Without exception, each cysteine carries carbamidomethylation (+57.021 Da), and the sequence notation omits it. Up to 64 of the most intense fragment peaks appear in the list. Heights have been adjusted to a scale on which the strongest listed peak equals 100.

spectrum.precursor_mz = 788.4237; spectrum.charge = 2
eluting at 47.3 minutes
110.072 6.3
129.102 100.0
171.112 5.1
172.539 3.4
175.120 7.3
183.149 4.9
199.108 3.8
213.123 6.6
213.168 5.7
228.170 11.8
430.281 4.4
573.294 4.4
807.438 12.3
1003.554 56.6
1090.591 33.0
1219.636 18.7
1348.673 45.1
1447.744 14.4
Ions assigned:
y1: 175.120
b2: 228.170
y4: 430.281
b5: 573.294
y7: 807.438
y9: 1003.554
y10: 1090.591
y11: 1219.636
y12: 1348.673
y13: 1447.744
First choice: KVEESPVFTELAAR, probability 0.99
Modified residues: none | Precursor error: +1.5 ppm | Cleavages seen: 8 of 13 | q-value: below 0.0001 | Measured neutral mass: 1574.833 Da | Residues whose order the peaks leave open: P6-V7, F8-E10, L11-A13

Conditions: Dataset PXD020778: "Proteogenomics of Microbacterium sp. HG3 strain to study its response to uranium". Sample source (organism): Microbacterium sp. Sample conditions: strain: HG3. The digesting enzyme was trypsin. For these measurements the instrument was Q Exactive HF.